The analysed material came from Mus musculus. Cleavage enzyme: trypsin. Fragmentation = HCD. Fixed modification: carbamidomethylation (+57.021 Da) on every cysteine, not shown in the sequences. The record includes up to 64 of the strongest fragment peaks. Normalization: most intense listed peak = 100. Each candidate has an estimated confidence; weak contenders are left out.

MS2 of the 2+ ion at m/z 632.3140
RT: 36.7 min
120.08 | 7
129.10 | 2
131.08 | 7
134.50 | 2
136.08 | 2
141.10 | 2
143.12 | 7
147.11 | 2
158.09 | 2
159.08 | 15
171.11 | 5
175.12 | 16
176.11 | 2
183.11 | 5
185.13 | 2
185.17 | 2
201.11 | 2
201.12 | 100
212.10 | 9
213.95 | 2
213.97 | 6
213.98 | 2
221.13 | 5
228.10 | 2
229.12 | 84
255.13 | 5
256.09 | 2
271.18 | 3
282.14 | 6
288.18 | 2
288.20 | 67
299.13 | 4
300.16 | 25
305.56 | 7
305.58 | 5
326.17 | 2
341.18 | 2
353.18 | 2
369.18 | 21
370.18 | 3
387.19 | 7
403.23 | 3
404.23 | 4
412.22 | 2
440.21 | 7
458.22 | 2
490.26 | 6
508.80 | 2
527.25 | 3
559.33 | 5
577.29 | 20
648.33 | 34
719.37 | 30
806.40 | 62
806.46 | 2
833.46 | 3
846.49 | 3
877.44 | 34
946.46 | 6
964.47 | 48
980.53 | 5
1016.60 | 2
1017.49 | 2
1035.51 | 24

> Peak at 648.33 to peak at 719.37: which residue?
Between the peaks lies a gap of 71.04, matching alanine (A), for which the residue mass is 71.04.

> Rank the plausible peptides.
* DLASASAASSDLR - 99%

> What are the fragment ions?
131.08 = internal-AS-28; 158.09 = y1-17; 159.08 = internal-AS; 175.12 = y1; 185.13 = internal-LA; 201.12 = a2; 229.12 = b2; 271.18 = y2-17; 282.14 = b3-18; 288.20 = y2; 300.16 = b3; 369.18 = b4-18; 370.18 = b4-18 M+1; 387.19 = b4; 403.23 = y3; 440.21 = b5-18; 458.22 = b5; 490.26 = y4; 527.25 = b6-18; 577.29 = y5; 648.33 = y6; 719.37 = y7; 806.40 = y8; 877.44 = y9; 946.46 = y10-18; 964.47 = y10; 1017.49 = y11-18; 1035.51 = y11

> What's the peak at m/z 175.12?
m/z 175.12 is labelled y1, which refers to the last residue (R), charge 1+.

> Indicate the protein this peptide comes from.
Cartilage intermediate layer protein 2 (Cilp2, D3Z7H8), residues 615 to 627.